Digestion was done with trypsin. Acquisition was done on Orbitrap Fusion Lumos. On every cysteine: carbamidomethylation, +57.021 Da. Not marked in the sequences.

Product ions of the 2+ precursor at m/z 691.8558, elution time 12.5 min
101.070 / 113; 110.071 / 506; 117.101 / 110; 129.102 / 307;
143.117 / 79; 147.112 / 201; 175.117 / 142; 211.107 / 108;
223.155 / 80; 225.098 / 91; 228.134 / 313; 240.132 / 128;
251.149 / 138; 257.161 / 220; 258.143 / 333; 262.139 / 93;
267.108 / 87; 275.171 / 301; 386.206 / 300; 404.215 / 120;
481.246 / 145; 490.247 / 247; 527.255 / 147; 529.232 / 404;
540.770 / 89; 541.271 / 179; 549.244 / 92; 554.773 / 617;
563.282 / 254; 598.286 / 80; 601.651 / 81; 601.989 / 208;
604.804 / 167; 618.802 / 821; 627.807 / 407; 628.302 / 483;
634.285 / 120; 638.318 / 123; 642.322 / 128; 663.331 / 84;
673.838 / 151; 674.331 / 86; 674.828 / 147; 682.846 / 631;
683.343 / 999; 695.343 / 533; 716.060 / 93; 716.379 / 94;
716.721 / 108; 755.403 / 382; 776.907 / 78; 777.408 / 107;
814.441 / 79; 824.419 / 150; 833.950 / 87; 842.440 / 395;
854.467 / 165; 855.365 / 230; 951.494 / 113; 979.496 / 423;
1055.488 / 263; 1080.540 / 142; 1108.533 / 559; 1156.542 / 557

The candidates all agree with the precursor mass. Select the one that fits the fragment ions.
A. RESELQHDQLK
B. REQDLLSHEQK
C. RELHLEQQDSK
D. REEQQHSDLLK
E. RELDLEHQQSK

B fits best.

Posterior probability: 99%
What each peak is:
  101.070 immonium Q
  110.071 immonium H
  129.102 y1-H2O
  147.112 y1
  225.098 internal SH
  257.161 y2-H2O
  258.143 y2-NH3
  267.108 internal HE
  275.171 y2
  386.206 y3-H2O
  404.215 y3
  481.246 b8-H2O++
  490.247 b8++
  529.232 b4
  540.770 y9-NH3++
  541.271 y4
  554.773 b9++
  604.804 y10-H2O++
  618.802 b10++
  628.302 y5
  642.322 b5
  682.846 prec-H2O++
  683.343 prec-NH3++
  755.403 b6
  814.441 a7
  824.419 b7-H2O
  842.440 b7
  854.467 y7
  951.494 y8-H2O
  979.496 b8
  1080.540 y9-NH3
  1108.533 b9